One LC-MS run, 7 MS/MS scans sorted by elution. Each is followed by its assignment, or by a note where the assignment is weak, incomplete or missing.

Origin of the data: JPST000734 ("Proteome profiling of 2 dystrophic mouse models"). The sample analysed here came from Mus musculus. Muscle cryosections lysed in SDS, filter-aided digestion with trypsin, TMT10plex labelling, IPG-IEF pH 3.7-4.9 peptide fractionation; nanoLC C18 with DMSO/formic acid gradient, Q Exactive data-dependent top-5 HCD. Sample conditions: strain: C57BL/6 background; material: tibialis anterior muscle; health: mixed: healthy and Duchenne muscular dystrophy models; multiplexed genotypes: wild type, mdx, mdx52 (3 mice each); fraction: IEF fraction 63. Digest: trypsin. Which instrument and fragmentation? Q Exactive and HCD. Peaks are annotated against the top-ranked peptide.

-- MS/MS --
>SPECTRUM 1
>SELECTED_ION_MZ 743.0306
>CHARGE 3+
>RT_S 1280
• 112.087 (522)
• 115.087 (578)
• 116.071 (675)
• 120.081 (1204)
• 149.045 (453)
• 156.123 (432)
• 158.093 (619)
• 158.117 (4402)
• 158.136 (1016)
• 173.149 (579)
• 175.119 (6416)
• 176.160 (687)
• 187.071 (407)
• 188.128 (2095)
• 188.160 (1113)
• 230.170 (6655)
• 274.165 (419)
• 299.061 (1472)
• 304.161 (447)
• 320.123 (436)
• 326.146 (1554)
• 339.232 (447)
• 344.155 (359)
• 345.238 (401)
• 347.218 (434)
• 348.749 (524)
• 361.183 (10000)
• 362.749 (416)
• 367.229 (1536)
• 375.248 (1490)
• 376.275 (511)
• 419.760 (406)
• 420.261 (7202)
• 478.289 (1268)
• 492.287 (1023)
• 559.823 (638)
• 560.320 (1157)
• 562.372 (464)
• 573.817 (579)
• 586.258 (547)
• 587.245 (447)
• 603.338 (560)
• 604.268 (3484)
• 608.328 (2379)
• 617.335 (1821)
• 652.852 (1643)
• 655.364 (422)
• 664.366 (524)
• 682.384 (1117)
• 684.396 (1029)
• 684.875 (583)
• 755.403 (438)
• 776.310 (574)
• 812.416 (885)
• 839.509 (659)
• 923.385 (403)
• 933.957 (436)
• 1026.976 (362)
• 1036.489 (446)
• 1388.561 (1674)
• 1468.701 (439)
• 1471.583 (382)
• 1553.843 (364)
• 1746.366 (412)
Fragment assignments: imm(R-NH3) (112.087); imm(F) (120.081); y1-NH3 (158.093); y1 (175.119); int(GE) (187.071); whole tag (230.170); y2 (304.161); int(FGD) (320.123); a1 (339.232); y3-NH3 (344.155); y3 (361.183); b2++ (362.749); b1 (367.229); b3++ (420.261); b5++ (492.287); b6++ (573.817); y5-H2O (586.258); y5-NH3 (587.245); y5 (604.268); b7-H2O++ (608.328); b7++ (617.335); b8++ (652.852); y7 (776.310); b11++ (812.416); b3 (839.509); y8 (923.385); b13++ (933.957); b15++ (1026.976); y13 (1388.561)
Possible identities: {"(+229.16)-HK(+229.16)DGSYSAFGDQN(+0.98)GER": "99%"}
Modified residues: a TMT 6/10/11-plex tag on the N-terminus, a TMT 6/10/11-plex tag on K2 and deamidation on N13 | Monoisotopic mass: 2226.0707 Da

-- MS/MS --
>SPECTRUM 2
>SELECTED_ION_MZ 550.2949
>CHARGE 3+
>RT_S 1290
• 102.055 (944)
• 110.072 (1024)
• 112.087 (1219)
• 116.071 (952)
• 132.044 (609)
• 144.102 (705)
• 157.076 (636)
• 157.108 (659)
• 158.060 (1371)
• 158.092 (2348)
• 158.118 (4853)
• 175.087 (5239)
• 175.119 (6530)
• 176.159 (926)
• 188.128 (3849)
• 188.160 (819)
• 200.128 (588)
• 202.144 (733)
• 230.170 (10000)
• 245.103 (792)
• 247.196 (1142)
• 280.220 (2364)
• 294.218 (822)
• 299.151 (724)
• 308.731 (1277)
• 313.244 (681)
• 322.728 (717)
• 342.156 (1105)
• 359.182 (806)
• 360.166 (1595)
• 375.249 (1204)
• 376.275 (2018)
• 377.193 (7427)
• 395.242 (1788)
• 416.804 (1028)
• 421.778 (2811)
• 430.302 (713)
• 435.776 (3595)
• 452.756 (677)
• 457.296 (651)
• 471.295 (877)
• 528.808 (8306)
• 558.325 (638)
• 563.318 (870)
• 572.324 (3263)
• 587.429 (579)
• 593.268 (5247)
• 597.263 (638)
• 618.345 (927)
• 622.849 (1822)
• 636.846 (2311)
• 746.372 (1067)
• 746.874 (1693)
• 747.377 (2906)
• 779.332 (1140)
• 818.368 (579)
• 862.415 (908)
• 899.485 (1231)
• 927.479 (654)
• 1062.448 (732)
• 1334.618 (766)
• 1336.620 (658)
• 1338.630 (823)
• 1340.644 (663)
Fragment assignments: imm(E) (102.055); imm(R-NH3) (112.087); y1-H2O (157.108); y1-NH3 (158.092); y1 (175.119); whole tag (230.170); b1++ (294.218); b2++ (322.728); y2-H2O (359.182); y2-NH3 (360.166); y2 (377.193); b4++ (435.776); b5++ (471.295); b6++ (528.808); b7-H2O++ (563.318); b7++ (572.324); b1 (587.429); y4 (593.268); b8++ (636.846); y6 (779.332); y9 (1062.448)
Possible identities: {"(+229.16)-K(+229.16)GPEADSEW(+15.99)R": "90%"}
Modified residues: a TMT 6/10/11-plex tag on the N-terminus, a TMT 6/10/11-plex tag on K1 and oxidation on W9 | Monoisotopic mass: 1647.8622 Da | Protein match: Eukaryotic translation initiation factor 3 subunit A (Eif3a, P23116) | Protein positions: 901-910

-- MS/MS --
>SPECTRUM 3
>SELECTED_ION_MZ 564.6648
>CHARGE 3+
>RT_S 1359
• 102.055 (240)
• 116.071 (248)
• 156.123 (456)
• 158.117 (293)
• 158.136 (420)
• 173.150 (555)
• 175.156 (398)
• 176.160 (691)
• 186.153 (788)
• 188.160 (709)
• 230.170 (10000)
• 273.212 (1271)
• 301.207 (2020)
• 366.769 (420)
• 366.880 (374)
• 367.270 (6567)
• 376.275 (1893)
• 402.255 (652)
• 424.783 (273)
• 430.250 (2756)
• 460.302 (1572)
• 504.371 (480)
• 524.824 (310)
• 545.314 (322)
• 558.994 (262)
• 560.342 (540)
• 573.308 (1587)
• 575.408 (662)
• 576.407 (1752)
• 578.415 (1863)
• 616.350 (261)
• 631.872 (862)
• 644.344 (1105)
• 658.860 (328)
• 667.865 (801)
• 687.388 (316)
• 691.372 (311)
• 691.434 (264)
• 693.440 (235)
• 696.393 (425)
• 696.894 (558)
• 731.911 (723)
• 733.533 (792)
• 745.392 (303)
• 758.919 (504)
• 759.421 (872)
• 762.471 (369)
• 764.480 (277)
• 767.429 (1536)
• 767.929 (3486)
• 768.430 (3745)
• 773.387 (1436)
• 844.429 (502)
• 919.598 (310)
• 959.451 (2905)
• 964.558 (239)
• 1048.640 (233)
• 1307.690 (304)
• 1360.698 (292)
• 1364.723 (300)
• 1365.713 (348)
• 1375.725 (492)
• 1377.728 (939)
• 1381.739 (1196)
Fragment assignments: none
Possible identities: no reliable match

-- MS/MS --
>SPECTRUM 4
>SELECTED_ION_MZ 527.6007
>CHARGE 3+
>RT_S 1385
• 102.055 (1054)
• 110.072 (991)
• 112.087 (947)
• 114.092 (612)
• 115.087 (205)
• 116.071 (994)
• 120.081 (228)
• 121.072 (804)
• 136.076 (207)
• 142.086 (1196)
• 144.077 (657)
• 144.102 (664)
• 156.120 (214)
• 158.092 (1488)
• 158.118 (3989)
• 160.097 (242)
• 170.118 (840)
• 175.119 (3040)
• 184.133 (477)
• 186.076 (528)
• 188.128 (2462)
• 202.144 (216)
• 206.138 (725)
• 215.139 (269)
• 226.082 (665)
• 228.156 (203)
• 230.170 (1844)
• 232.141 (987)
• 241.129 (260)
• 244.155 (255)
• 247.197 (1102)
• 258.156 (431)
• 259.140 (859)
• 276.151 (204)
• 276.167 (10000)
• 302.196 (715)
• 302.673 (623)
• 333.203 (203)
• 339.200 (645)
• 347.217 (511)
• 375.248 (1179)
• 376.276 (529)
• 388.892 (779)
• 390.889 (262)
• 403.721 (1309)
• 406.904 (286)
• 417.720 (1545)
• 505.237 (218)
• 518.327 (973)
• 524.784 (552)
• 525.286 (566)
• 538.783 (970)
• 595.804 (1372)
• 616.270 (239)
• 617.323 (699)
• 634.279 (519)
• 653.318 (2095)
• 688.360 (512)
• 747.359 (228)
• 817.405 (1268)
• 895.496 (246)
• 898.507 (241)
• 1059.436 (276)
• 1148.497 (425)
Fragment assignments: imm(E) (102.055); imm(R-NH3) (112.087); y1-NH3 (158.092); y1 (175.119); whole tag (230.170); y2-H2O (258.156); y2-NH3 (259.140); y2 (276.167); b2++ (302.673); b4++ (417.720); y4 (505.237); b6++ (538.783); b7++ (595.804); y5-H2O (616.270); y5 (634.279); b8++ (653.318); b3-NH3 (688.360); y6 (747.359); b4-NH3 (817.405)
Possible identities: {"(+229.16)-W(+31.99)RTEIENDTR": "85%", "none of these": "15%"}
Modified residues: a TMT 6/10/11-plex tag on the N-terminus and dioxidation on W1 | Monoisotopic mass: 1579.7793 Da | Protein match: Ubiquitin carboxyl-terminal hydrolase 25 (Usp25, P57080) | Protein positions: 556-565

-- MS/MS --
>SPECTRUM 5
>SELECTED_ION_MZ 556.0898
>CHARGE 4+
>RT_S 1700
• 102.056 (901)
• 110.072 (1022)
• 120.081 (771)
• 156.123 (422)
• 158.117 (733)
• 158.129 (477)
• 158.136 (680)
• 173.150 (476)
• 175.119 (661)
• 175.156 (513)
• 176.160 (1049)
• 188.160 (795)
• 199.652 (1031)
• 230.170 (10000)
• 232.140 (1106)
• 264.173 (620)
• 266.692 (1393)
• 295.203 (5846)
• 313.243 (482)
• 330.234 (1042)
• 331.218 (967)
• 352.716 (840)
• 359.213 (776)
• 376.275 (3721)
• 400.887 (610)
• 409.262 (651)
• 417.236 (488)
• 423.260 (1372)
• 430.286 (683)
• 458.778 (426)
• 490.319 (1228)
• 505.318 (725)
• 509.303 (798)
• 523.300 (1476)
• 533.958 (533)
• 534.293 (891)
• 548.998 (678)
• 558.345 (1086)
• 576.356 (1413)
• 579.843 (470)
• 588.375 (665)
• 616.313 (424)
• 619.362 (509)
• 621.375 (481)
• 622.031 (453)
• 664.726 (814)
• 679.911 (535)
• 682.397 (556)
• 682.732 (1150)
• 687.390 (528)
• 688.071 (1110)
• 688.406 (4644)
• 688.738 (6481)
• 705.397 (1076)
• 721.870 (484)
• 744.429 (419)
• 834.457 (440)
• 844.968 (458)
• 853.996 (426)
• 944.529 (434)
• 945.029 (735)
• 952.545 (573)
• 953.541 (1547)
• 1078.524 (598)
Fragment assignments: imm(E) (102.056); whole tag (230.170); a1 (331.218); b1 (359.213); y1 (376.275); b3++ (423.260); b4++ (458.778); y2 (505.318); b5++ (523.300); b8+++ (548.998); y3-H2O (558.345); y3 (576.356); b6++ (579.843); y6++ (588.375); y10+++ (621.375); y4-H2O (687.390); y4 (705.397)
Possible identities: {"(+229.16)-EK(+229.16)EAELK(+229.16)EAEK(+229.16) selected as M+1": "99%"}
Modified residues: a TMT 6/10/11-plex tag on the N-terminus, a TMT 6/10/11-plex tag on K2, a TMT 6/10/11-plex tag on K7 and a TMT 6/10/11-plex tag on K11 | Monoisotopic mass: 2219.3184 Da

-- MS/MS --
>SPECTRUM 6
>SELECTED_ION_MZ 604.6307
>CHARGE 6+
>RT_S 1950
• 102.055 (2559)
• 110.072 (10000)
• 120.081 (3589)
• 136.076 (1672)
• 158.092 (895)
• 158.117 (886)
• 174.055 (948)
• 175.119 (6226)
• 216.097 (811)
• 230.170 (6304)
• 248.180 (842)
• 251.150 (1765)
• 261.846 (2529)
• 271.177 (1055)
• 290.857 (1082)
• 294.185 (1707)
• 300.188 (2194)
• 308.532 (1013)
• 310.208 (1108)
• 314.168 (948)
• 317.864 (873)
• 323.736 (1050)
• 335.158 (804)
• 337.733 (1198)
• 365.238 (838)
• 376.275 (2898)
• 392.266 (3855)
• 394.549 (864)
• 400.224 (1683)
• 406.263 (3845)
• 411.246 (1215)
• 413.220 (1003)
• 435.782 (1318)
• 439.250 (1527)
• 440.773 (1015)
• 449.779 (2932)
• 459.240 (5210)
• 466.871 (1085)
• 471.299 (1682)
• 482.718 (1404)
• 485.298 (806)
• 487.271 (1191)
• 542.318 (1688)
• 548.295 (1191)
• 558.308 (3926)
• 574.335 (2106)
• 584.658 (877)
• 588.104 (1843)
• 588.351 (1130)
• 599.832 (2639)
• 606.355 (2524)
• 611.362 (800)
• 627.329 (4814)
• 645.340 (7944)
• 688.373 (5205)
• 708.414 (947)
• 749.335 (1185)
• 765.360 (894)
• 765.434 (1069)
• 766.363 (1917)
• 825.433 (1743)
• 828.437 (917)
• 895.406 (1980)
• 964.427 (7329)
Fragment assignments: imm(E) (102.055); imm(H) (110.072); imm(F) (120.081); y1-NH3 (158.092); y1 (175.119); int(SGA) (216.097); whole tag (230.170); b3+++ (271.177); b4+++ (300.188); b2++ (337.733); b7+++ (400.224); b3++ (406.263); y7++ (413.220); b4-H2O++ (440.773); b4++ (449.779); b5++ (485.298); b6++ (542.318); y5 (574.335); b7++ (599.832); y6 (688.373); y7 (825.433)
Possible identities: {"(+229.16)-K(+229.16)SHSANDSEEFFREDDSGADLHNATNLR selected as M+2": "90%"}
Modified residues: a TMT 6/10/11-plex tag on the N-terminus and a TMT 6/10/11-plex tag on K1 | Monoisotopic mass: 3619.7293 Da

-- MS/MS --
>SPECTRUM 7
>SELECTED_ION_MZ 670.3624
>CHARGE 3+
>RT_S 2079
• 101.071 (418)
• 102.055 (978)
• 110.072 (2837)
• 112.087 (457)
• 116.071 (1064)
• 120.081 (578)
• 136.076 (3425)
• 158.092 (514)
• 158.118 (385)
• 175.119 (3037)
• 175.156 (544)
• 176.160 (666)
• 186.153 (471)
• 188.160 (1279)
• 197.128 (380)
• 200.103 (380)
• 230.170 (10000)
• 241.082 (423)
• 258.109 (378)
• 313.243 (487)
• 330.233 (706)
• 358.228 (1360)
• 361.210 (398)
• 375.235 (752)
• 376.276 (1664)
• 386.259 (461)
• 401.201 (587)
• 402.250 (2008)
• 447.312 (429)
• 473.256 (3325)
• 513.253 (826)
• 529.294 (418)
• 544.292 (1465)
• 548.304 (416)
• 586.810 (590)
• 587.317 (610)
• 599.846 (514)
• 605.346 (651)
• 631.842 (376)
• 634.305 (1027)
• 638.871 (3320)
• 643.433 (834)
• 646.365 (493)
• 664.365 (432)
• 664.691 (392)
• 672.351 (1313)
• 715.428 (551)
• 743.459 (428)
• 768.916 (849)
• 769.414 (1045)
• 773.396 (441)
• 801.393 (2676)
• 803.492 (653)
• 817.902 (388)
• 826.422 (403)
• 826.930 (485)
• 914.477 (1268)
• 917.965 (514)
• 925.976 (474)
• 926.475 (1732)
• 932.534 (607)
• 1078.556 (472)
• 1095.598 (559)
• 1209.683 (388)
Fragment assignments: imm(Q) (101.071); imm(E) (102.055); imm(R-NH3) (112.087); imm(Y) (136.076); y1-NH3 (158.092); y1 (175.119); int(AQ) (200.103); whole tag (230.170); int(QE) (258.109); a1 (330.233); b1 (358.228); y5++ (402.250); b2 (473.256); b3 (544.292); y7++ (548.304); parent-NH3+++ (664.691); b4 (672.351); y4-NH3 (715.428); y11++ (768.916); y11++ 13C (769.414); a5 (773.396); b5 (801.393); y5 (803.492); y12++ (826.422); y12++ 13C (826.930); b6 (914.477); y6 (932.534); y7 (1095.598)
Possible identities: {"(+229.16)-QDAQELYEAGE(+14.02)K(+229.16)R": "85%", "none of these": "15%"}
Modified residues: a TMT 6/10/11-plex tag on the N-terminus, methylation on E11 and a TMT 6/10/11-plex tag on K12 | Monoisotopic mass: 2008.0631 Da | Protein match: Annexin A4 (Anxa4, P97429) | Protein positions: 173-185